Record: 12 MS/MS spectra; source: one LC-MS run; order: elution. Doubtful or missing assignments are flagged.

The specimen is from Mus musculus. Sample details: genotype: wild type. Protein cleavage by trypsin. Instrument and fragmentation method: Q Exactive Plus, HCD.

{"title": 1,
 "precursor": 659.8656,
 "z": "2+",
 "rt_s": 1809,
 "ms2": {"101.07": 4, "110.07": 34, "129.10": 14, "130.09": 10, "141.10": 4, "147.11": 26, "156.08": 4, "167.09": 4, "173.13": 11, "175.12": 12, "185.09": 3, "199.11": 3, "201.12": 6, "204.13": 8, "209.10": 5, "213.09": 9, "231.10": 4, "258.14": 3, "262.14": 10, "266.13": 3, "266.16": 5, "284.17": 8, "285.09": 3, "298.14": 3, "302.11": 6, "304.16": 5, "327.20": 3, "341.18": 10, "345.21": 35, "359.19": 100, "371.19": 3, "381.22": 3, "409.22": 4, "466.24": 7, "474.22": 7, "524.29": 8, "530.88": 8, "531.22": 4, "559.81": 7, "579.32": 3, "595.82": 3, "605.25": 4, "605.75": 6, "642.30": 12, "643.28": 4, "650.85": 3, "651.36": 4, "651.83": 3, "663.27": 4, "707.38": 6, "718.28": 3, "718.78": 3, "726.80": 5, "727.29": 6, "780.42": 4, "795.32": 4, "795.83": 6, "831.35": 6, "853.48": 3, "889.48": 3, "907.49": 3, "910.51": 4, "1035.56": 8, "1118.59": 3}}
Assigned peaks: 147.11: y1 +K; 284.17: y2 +H; 853.48: y7; 524.29: y8^2+ +H(cam); 1118.59: y9 +A; 559.81: y9^2+; 201.12: b2 +TV; 466.24: b4 +AH(cam); 579.32: b5 +I; 707.38: b6 +Q; 907.49: b8 +TV; 1035.56: b9 +Q; 129.10: y1-H2O; 130.09: y1-NH3; 266.16: y2-H2O; 889.48: b8-H2O; 173.13: a2; 650.85: precursor-H2O^2+; 651.36: precursor-NH3^2+; 101.07: Q immonium; 110.07: H immonium
Sequence: TVAH(cam)IQTVQHK
Certainty: likely
Next best: none

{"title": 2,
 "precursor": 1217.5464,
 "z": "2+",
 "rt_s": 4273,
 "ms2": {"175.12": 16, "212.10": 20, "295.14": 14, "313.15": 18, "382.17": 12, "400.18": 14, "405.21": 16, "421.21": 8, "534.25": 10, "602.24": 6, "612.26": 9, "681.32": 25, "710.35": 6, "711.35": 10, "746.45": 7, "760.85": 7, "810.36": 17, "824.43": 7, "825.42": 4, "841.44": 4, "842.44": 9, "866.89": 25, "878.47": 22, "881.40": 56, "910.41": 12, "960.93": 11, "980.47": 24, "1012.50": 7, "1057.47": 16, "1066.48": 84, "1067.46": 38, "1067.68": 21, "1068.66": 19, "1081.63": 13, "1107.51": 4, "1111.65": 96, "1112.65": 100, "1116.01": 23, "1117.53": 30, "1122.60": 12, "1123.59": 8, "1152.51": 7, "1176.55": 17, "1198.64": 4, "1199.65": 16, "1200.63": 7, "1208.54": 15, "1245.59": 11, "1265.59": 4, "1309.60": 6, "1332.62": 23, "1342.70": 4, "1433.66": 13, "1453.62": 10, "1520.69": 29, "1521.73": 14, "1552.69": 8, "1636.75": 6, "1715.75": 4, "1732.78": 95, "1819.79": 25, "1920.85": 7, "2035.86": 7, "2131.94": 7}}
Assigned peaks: 175.12: y1 +R; 405.21: y3 +TE; 534.25: y4 +E; 681.32: y5 +F; 810.36: y6 +E; 881.40: y7 +A; 980.47: y8 +V; 1117.53: y9 +H; 1245.59: y10 +Q; 1332.62: y11 +S; 1433.66: y12 +T; 1520.69: y13 +S; 760.85: y13^2+; 1732.78: y15 +PN(deam); 866.89: y15^2+; 1819.79: y16 +S; 910.41: y16^2+; 1920.85: y17 +T; 960.93: y17^2+; 2131.94: y19 +PN; 1066.48: y19^2+; 1116.01: y20^2+ +V; 1453.62: b14; 1552.69: b15 +V; 1715.75: y15-NH3; 1057.47: y19-H2O^2+; 1107.51: y20-NH3^2+; 1208.54: precursor-NH3^2+; 212.10: int(PN); 295.14: int(PNT-H2O); 313.15: int(PNT); 400.18: int(PNTS); 612.26: int(PNTSPN(deam))
Sequence: SDVPNTSPN(deam)STSQHVAEFETER isolated at M+1
Certainty: very likely
Next best: none
Formula: C100H153N29O42
Bonds covered: 17 of 21
Organism: Mus musculus

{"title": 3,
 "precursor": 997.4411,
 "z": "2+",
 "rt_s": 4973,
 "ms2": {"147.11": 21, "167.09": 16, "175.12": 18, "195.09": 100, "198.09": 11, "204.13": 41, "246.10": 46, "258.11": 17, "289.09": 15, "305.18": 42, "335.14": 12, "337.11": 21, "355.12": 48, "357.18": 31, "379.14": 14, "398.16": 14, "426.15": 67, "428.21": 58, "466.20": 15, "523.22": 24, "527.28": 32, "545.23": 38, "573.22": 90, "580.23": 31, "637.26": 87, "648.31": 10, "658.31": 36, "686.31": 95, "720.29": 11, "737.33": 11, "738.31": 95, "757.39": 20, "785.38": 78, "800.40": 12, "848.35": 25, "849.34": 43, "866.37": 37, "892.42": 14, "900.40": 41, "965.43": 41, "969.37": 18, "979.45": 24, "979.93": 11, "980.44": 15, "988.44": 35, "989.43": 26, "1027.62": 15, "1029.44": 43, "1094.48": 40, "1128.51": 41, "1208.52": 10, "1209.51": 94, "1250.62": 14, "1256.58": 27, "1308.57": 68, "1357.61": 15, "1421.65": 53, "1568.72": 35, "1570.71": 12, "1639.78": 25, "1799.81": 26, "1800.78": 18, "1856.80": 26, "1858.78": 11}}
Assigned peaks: none
Sequence: no reliable match

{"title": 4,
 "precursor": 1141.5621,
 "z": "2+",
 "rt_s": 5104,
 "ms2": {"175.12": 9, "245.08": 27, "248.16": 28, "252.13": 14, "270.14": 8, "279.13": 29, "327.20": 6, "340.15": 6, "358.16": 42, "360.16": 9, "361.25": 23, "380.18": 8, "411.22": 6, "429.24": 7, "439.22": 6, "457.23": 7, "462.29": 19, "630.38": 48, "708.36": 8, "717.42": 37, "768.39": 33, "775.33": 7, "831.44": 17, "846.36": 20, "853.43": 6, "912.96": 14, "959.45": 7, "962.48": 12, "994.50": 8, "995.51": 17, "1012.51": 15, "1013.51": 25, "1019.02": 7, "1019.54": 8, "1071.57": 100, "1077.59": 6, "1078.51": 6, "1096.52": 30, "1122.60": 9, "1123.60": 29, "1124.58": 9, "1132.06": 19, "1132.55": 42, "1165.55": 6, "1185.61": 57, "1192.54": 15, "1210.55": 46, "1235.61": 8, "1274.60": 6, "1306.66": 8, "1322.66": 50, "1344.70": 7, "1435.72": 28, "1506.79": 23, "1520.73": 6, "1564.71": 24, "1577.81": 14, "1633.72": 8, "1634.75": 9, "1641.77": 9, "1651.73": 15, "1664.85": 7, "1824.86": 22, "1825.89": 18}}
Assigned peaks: 248.16: y2 +TK; 361.25: y3 +L; 462.29: y4 +T; 630.38: y6 +PA; 717.42: y7 +S; 1071.57: y10 +PQE; 1185.61: y11 +N; 1322.66: y12 +H; 1506.79: y14 +AL; 1577.81: y15 +A; 1664.85: y16 +S; 1824.86: y17 +C(cam); 912.96: y17^2+; 962.48: y18^2+ +V; 1019.02: y19^2+ +L; 245.08: b2 +ED; 358.16: b3 +L; 457.23: b4 +V; 775.33: b7 +C(cam)SA; 846.36: b8 +A; 959.45: b9 +L; 1096.52: b10 +H; 1210.55: b11 +N; 1564.71: b14 +PQE; 1651.73: b15 +S; 340.15: b3-H2O; 439.22: b4-H2O; 1078.51: b10-H2O; 1192.54: b11-H2O; 1633.72: b15-H2O; 429.24: a4; 1132.06: precursor-H2O^2+; 1132.55: precursor-NH3^2+; 252.13: int(PAT-H2O); 270.14: int(PAT)
Sequence: EDLVC(cam)SAALHNPQESPATLTK isolated at M+1
Certainty: near certain
Next best: none
Formula: C96H157N27O35S
Bonds covered: 15 of 20
Organism: Mus musculus

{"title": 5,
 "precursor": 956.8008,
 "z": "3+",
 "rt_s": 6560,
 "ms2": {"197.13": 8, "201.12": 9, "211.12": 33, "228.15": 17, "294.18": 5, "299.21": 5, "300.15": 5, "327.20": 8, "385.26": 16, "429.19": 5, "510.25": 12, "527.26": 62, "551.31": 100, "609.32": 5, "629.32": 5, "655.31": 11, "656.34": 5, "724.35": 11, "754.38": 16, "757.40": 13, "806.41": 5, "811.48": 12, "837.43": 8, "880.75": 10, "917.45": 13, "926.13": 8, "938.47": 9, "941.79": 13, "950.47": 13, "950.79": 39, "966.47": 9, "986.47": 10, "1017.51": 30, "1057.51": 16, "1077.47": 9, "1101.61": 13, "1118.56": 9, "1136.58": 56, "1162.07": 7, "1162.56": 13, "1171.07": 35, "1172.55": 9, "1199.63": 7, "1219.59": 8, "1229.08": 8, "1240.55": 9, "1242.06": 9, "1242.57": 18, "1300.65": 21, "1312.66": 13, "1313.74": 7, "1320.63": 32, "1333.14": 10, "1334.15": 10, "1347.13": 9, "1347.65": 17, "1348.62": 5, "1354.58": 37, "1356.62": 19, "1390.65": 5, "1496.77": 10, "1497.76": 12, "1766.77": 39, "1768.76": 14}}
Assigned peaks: 385.26: y3 +PLR; 1101.61: y9; 551.31: y9^2+; 757.40: y13^2+; 1057.51: y17^2+; 1171.07: y19^2+ +QV; 1320.63: y22^2+ +PSD; 880.75: y22^3+; 228.15: b2 +AR; 527.26: b5 +PSD; 655.31: b6 +Q; 754.38: b7 +V; 917.45: b8 +Y; 1077.47: b9 +C(cam); 1240.55: b10 +Y; 1354.58: b11 +N; 1766.77: b15; 1242.06: b21^2+; 1347.13: b23^2+ +PL; 811.48: y7-NH3; 1199.63: y10-NH3; 1300.65: y11-NH3; 1496.77: y13-NH3; 1162.07: y19-H2O^2+; 1162.56: y19-NH3^2+; 1219.59: y20-H2O^2+; 211.12: b2-NH3; 950.47: precursor-H2O^3+; 950.79: precursor-NH3^3+; 197.13: int(PV); 201.12: int(VT); 1242.57: b21^2+ M+1; 1497.76: y13-NH3 M+1
Sequence: ARPSDQVYC(cam)YNPVTDSWSTVRPLR isolated at M+1
Certainty: very likely
Next best: none
Formula: C125H191N37O39S
Bonds covered: 11 of 23
Organism: Mus musculus

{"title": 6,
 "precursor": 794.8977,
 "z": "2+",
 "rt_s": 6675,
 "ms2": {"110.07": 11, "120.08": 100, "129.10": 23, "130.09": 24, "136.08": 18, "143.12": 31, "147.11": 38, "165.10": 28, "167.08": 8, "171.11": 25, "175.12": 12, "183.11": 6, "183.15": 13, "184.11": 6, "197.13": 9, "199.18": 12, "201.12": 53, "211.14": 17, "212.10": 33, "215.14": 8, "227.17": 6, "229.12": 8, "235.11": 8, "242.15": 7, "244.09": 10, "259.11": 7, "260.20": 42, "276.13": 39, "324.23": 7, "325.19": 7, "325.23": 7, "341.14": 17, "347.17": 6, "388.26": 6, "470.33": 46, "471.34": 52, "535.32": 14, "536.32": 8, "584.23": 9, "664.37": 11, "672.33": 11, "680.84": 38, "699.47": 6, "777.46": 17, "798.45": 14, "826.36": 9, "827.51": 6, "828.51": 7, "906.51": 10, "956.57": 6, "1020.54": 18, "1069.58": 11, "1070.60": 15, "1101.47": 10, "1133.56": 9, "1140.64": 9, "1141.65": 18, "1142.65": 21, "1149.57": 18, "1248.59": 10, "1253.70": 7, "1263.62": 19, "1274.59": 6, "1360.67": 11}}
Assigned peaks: 147.11: y1 +K; 260.20: y2 +I; 388.26: y3 +Q; 535.32: y4 +F; 664.37: y5 +Q(deam); 777.46: y6 +L; 1020.54: y8 +NE; 1149.57: y9 +E; 1263.62: y10 +N; 1360.67: y11 +P; 680.84: y11^2+; 229.12: b2 +DI; 129.10: y1-H2O; 130.09: y1-NH3; 672.33: y11-NH3^2+; 201.12: a2; 325.19: int(IPN); 341.14: int(PNE); 584.23: int(PNENE); 120.08: F immonium
Sequence: DIPNENELQ(deam)FQIK
Certainty: near certain
Next best: none
Formula: C70H109N17O25
Precursor mass error: +1.8 ppm
Bonds covered: 10 of 12
Organism: Mus musculus

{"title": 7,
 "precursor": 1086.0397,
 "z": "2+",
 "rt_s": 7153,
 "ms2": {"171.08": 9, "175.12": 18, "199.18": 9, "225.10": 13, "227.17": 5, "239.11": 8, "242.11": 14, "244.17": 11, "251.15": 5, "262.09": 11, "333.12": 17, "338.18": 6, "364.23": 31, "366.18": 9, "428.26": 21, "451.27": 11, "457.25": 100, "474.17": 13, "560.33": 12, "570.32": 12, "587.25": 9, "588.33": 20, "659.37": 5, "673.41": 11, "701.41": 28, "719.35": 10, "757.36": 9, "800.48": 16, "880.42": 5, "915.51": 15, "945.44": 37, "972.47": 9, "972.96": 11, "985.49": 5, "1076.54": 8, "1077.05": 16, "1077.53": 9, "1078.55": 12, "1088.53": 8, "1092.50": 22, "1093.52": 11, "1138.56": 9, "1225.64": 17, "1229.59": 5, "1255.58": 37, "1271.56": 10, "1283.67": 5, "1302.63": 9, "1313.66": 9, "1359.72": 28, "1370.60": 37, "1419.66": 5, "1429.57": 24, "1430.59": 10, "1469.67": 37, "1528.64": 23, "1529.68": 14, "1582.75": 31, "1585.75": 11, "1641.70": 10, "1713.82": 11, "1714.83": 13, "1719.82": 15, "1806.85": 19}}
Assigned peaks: 175.12: y1 +R; 457.25: y4 +GPQ; 719.35: y6 +FD; 945.44: y8 +PE; 1092.50: y9 +F; 1255.58: y10 +Y; 1370.60: y11 +D; 1469.67: y12 +V; 1582.75: y13 +L; 1719.82: y14 +H; 1806.85: y15 +S; 972.47: y16^2+ +H; 227.17: b2 +IL; 364.23: b3 +H; 451.27: b4 +S; 588.33: b5 +H; 701.41: b6 +L; 800.48: b7 +V; 915.51: b8 +D; 1078.55: b9 +Y; 1225.64: b10 +F; 1713.82: b14; 570.32: b5-H2O; 199.18: a2; 560.33: a5; 673.41: a6; 1076.54: precursor-H2O^2+; 225.10: int(HS); 251.15: int(LH); 338.18: int(LHS); 972.96: y16^2+ M+1; 1077.05: precursor-H2O^2+ M+1; 1714.83: b14 M+1
Sequence: ILHSHLVDYFPEFDGPQR isolated at M+1
Certainty: near certain
Next best: none
Formula: C101H144N26O28
Bonds covered: 12 of 17
Organism: Mus musculus

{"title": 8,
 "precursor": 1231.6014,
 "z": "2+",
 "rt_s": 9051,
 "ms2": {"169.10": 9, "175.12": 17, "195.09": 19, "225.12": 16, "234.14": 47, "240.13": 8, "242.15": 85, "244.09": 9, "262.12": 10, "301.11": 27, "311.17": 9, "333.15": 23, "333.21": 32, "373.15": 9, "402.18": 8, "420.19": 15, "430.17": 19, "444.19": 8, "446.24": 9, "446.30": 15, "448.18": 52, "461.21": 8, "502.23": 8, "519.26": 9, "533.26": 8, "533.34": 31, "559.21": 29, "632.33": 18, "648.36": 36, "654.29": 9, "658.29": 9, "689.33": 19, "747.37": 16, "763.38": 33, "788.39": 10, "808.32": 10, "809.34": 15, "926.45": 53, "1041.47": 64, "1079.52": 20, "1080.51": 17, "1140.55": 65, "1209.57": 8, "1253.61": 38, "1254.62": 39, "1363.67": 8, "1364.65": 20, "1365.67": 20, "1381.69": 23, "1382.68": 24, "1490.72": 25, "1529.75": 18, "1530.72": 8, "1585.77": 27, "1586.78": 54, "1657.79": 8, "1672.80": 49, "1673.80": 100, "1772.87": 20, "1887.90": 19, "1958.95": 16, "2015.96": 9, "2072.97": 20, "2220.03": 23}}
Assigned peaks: 234.14: y2 +SK; 333.21: y3 +V; 446.30: y4 +L; 533.34: y5 +S; 648.36: y6 +D; 763.38: y7 +D; 926.45: y8 +Y; 1041.47: y9 +D; 1140.55: y10 +V; 1253.61: y11 +I; 1381.69: y12 +Q; 1585.77: y14 +GF; 1672.80: y15 +S; 242.15: b2 +IQ; 446.24: b4 +FG; 689.33: b7 +GAN(deam); 788.39: b8 +V; 1079.52: b11 +SGF; 1363.67: y12-H2O; 1364.65: y12-NH3; 225.12: b2-NH3; 244.09: int(GAN(deam)); 262.12: int(FGG); 301.11: int(GGAN(deam)); 333.15: int(QFG); 420.19: int(SGFQ); 1254.62: y11 M+1; 1586.78: y14 M+1; 1673.80: y15 M+1
Sequence: IQFGGAN(deam)VSGFQIVDYDDSLVSK isolated at M+2
Certainty: very likely
Next best: none
Formula: C110H166N26O38
Bonds covered: 16 of 22
Organism: Mus musculus

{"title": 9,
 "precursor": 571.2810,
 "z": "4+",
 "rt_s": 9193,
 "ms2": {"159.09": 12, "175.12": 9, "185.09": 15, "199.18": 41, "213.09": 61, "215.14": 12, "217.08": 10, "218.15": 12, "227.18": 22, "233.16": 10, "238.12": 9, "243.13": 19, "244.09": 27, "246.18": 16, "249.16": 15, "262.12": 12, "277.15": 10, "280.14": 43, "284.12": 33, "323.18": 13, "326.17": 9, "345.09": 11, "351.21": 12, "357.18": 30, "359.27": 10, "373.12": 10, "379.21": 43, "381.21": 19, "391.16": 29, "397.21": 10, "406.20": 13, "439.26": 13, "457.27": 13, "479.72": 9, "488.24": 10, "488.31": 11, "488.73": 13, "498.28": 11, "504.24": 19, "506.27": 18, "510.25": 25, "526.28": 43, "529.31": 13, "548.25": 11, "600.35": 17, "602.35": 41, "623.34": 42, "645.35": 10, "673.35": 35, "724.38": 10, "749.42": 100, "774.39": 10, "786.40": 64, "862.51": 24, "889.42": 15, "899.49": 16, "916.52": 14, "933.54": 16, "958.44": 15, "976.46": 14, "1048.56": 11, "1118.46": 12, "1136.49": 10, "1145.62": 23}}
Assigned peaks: 246.18: y2 +VK; 359.27: y3 +L; 488.31: y4 +E; 602.35: y5 +N; 749.42: y6 +F; 862.51: y7 +L; 933.54: y8 +A; 1048.56: y9 +D; 1145.62: y10 +P; 280.14: b3 +AAH; 379.21: b4 +V; 526.28: b5 +F; 673.35: b6 +F; 774.39: b7 +T; 889.42: b8 +D; 976.46: b9 +S; 488.73: b9^2+; 1136.49: b10 +C(cam); 916.52: y8-NH3; 958.44: b9-H2O; 479.72: b9-H2O^2+; 1118.46: b10-H2O; 498.28: a5; 645.35: a6; 185.09: int(PD-CO); 213.09: int(PD); 215.14: int(EL-CO); 217.08: int(TD); 243.13: int(EL); 244.09: int(NE); 262.12: int(FN); 284.12: int(PDA); 357.18: int(NEL); 373.12: int(C(cam)PD); 391.16: int(FNE); 397.21: int(PDAL); 504.24: int(LFNE)
Sequence: AAHVFFTDSC(cam)PDALFNELVK isolated at M+1
Certainty: near certain
Next best: none
Formula: C104H153N25O31S
Bonds covered: 16 of 19
Organism: Mus musculus

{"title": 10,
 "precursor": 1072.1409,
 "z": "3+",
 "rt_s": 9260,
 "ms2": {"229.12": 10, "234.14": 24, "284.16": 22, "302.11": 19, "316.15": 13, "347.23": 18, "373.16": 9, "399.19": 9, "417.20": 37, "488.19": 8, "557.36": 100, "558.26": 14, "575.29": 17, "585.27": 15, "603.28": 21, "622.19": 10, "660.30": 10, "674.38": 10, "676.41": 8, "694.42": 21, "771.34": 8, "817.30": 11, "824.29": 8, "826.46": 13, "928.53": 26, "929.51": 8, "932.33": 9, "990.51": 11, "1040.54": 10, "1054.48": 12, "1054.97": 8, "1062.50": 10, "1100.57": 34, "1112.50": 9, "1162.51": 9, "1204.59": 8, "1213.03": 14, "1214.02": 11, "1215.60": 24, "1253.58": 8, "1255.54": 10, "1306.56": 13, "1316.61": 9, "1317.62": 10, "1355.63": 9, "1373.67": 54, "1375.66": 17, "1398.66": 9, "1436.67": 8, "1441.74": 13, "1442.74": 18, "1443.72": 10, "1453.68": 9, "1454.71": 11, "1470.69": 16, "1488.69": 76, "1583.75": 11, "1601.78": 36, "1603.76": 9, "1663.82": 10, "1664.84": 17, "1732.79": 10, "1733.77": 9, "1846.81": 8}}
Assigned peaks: 234.14: y2 +SK; 347.23: y3 +I; 557.36: y5 +PL; 694.42: y6 +H; 928.53: y8 +SF; 1100.57: y10 +GD; 1215.60: y11 +D; 1373.67: y13 +GT; 1488.69: y14 +N(deam); 1601.78: y15 +I; 1054.48: y19^2+; 1162.51: y21^2+ +TD; 1213.03: y22^2+ +T; 417.20: b4; 603.28: b5 +W; 676.41: y6-H2O; 1470.69: y14-H2O; 284.16: b3-H2O; 399.19: b4-H2O; 585.27: b5-H2O; 771.34: b6-H2O; 575.29: a5; 229.12: int(LD); 302.11: int(DW); 316.15: int(SLD); 373.16: int(WW); 488.19: int(DWW)
Sequence: TSLDWWTTDTC(cam)NMIN(deam)GTDGDSFHPLISK isolated at M+1
Certainty: very likely
Next best: none
Formula: C139H205N35O49S2
Bonds covered: 15 of 27
Organism: Mus musculus

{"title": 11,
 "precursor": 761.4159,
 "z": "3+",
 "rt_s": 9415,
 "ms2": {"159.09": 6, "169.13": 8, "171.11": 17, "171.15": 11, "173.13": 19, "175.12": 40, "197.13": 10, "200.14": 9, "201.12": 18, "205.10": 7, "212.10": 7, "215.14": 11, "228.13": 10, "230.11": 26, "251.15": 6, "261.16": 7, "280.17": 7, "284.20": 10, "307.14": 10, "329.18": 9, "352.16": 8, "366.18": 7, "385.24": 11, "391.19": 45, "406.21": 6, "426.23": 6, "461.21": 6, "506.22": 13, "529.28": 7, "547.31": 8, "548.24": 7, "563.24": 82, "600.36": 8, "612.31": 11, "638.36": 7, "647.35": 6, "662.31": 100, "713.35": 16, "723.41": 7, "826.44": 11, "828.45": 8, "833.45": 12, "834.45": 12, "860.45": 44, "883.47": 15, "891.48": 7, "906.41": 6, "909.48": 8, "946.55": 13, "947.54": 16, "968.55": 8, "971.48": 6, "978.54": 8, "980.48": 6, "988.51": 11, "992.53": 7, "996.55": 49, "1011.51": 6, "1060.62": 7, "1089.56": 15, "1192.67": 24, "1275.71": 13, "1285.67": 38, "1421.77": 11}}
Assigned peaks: 175.12: y1 +R; 391.19: y3 +TN(deam); 506.22: y4 +D; 563.24: y5 +G; 662.31: y6 +V; 860.45: y8 +VV; 988.51: y9 +Q; 1089.56: y10 +T; 1285.67: y12 +PV; 171.11: b2 +GL; 284.20: b3 +L; 385.24: b4 +T; 883.47: b8; 996.55: b9 +L; 547.31: b10^2+ +P; 1192.67: b11 +V; 1421.77: b13 +TQ; 971.48: y9-NH3; 978.54: b9-H2O; 1275.71: b12-H2O; 638.36: b12-H2O^2+; 968.55: a9; 169.13: int(PV-CO); 173.13: int(VT-CO); 197.13: int(PV); 200.14: int(QV-CO); 201.12: int(VT); 212.10: int(TQ-H2O); 215.14: int(LT); 228.13: int(QV); 230.11: int(TQ); 251.15: int(HL); 329.18: int(VTQ); 352.16: int(VDH); 366.18: int(DHL); 426.23: int(PVTQ)
Sequence: GLLTFVDHLPVTQVVVGDTN(deam)R isolated at M+1
Certainty: very likely
Next best: none
Formula: C102H165N27O32
Bonds covered: 14 of 20
Organism: Mus musculus

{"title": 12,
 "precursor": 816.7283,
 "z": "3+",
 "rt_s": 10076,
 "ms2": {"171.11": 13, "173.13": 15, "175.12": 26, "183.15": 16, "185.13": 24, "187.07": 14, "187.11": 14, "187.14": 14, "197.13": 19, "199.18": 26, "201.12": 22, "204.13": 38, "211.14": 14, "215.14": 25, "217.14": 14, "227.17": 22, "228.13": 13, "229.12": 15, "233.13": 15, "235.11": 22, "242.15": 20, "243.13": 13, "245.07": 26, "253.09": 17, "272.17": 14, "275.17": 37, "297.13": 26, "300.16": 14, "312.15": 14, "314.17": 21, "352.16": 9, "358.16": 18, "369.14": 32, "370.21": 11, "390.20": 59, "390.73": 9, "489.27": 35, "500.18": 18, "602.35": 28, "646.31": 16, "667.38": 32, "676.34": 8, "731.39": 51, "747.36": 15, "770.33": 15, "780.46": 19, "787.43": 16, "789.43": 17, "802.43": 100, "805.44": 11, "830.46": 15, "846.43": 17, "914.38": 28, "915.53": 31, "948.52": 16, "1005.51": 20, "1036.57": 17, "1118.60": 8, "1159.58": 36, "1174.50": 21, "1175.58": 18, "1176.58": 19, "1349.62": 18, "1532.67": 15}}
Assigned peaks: 204.13: y2 +GK; 275.17: y3 +A; 390.20: y4 +D; 489.27: y5 +V; 602.35: y6 +L; 731.39: y7 +E; 802.43: y8 +A; 915.53: y9 +I; 1159.58: y11 +DE; 770.33: b6; 914.38: b8 +SG; 1174.50: b10 +PY; 187.11: y2-NH3; 314.17: int(EIA); 358.16: int(LDE)
Sequence: WAFFM(ox)ASGPYLDEIAELVDAGK isolated at M+2
Certainty: very likely
Next best: none
Formula: C114H164N24O34S
Bonds covered: 12 of 21
Organism: Mus musculus